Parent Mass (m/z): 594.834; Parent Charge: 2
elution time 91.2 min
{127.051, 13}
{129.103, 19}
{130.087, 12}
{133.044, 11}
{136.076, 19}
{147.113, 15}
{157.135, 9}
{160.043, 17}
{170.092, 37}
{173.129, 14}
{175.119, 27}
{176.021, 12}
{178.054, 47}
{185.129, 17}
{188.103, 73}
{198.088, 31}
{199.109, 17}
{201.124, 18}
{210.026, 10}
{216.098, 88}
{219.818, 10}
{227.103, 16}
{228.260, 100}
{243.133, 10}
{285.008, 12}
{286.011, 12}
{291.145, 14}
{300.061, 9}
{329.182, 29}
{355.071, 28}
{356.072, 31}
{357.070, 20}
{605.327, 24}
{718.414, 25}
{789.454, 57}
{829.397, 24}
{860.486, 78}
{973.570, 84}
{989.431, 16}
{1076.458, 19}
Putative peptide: (+57.02)-SALAALTESLR, probability 0.65
Neutral mass: 1187.653 Da
Explained peaks: internal AL-CO at 157.135, internal SL-CO at 173.129, y1 at 175.119, internal AL at 185.129, a2 at 188.103, b2-H2O at 198.088, internal SL at 201.124, b2 at 216.098, b3 at 329.182, y5 at 605.327, y6 at 718.414, y7 at 789.454, y8 at 860.486, y9 at 973.570

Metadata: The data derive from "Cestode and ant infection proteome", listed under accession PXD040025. Taxon: Temnothorax nylanderi. Haemolymph in ammonium bicarbonate, reduced (DTT), alkylated (iodoacetamide), LysC/trypsin digested, C18 StageTip; nanoLC 50 cm C18, 90 min gradient, Orbitrap Exploris 480 Top20 DDA with HCD. The digesting enzyme was trypsin. Fragmentation = HCD.